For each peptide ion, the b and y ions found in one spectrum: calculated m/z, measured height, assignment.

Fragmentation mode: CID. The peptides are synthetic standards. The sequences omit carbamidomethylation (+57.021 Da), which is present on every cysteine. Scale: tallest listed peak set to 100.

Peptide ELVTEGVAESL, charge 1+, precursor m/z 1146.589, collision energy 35
(342.202,1%) "b3"
(443.250,2%) "b4"
(518.282,1%) "y5"
(572.293,4%) "b5"
(575.304,9%) "y6"
(629.314,9%) "b6"
(704.346,8%) "y7"
(728.383,48%) "b7"
(799.420,39%) "b8"
(805.394,26%) "y8"
(904.462,9%) "y9"
(928.462,100%) "b9"
(1015.494,81%) "b10"
(1017.546,2%) "y10"

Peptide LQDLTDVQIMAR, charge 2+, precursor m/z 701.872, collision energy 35
(242.150,15%) "b2"
(246.156,12%) "y2"
(357.177,23%) "b3"
(377.197,27%) "y3"
(467.245,8%) "y8++"
(470.261,15%) "b4"
(490.281,27%) "y4"
(523.787,4%) "y9++"
(571.309,100%) "b5"
(581.300,38%) "y10++"
(618.339,54%) "y5"
(645.330,35%) "y11++"
(686.336,42%) "b6"
(717.408,27%) "y6"
(785.404,27%) "b7"
(832.435,54%) "y7"
(913.463,27%) "b8"
(933.482,65%) "y8"
(1026.547,19%) "b9"
(1046.566,46%) "y9"
(1157.587,12%) "b10"
(1161.593,96%) "y10"
(1228.624,12%) "b11"

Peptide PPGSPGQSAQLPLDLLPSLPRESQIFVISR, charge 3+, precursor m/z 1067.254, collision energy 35
(339.166,2%) "b4"
(621.372,2%) "y5"
(666.375,6%) "y11++"
(722.917,2%) "y12++"
(734.456,1%) "y6"
(814.960,25%) "y14++"
(862.515,2%) "y7"
(871.502,7%) "y15++"
(907.427,4%) "b10"
(928.044,100%) "y16++"
(949.547,9%) "y8"
(985.557,7%) "y17++"
(1020.511,9%) "b11"
(1042.099,2%) "y18++"
(1078.589,2%) "y9"
(1090.625,58%) "y19++"
(1147.168,22%) "y20++"
(1211.197,12%) "y21++"
(1230.648,3%) "b13"
(1233.653,2%) "b24++"
(1234.690,2%) "y10"
(1246.715,17%) "y22++"
(1290.231,26%) "y23++"
(1331.743,1%) "y11"
(1345.675,24%) "b14"
(1354.261,4%) "y24++"
(1363.729,1%) "b26++"
(1382.771,8%) "y25++"
(1413.263,1%) "b27++"
(1431.298,39%) "y26++"
(1458.759,1%) "b15"
(1474.814,4%) "y27++"
(1503.325,8%) "y28++"
(1551.851,4%) "y29++"
(1571.843,2%) "b16"
(1855.080,2%) "y16"

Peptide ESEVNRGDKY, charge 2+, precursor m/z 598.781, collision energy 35
(182.081,15%) "y1"
(217.082,6%) "b2"
(310.176,72%) "y2"
(346.124,13%) "b3"
(376.688,3%) "y6++"
(425.203,2%) "y3"
(426.222,18%) "y7++"
(444.196,3%) "b8++"
(445.193,3%) "b4"
(482.225,25%) "y4"
(490.743,54%) "y8++"
(508.244,94%) "b9++"
(534.259,93%) "y9++"
(559.236,4%) "b5"
(638.326,12%) "y5"
(715.337,16%) "b6"
(752.369,46%) "y6"
(772.358,8%) "b7"
(851.437,39%) "y7"
(887.385,100%) "b8"
(980.480,13%) "y8"
(1015.480,20%) "b9"
(1067.512,1%) "y9"

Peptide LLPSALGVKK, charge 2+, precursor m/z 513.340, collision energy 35
(227.175,6%) "b2"
(400.255,100%) "y8++"
(456.797,2%) "y9++"
(702.451,1%) "y7"
(799.504,28%) "y8"

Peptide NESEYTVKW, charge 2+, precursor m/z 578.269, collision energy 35
(205.097,46%) "y1"
(244.093,32%) "b2"
(331.125,8%) "b3"
(333.192,52%) "y2"
(413.211,1%) "y6++"
(432.261,12%) "y3"
(456.727,1%) "y7++"
(460.167,12%) "b4"
(476.225,14%) "b8++"
(521.248,7%) "y8++"
(533.308,20%) "y4"
(623.231,10%) "b5"
(696.372,28%) "y5"
(724.278,10%) "b6"
(823.347,54%) "b7"
(825.414,19%) "y6"
(912.446,100%) "y7"
(951.442,53%) "b8"

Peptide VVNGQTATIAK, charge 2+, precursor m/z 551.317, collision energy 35
(199.144,20%) "b2"
(218.150,6%) "y2"
(313.187,8%) "b3"
(331.234,5%) "y3"
(370.208,3%) "b4"
(432.282,12%) "y4"
(452.248,29%) "y9++"
(498.267,6%) "b5"
(501.783,9%) "y10++"
(503.319,9%) "y5"
(599.315,3%) "b6"
(604.366,18%) "y6"
(670.352,4%) "b7"
(732.425,9%) "y7"
(771.400,3%) "b8"
(789.446,27%) "y8"
(884.484,5%) "b9"
(903.489,100%) "y9"
(955.521,5%) "b10"
(1002.558,2%) "y10"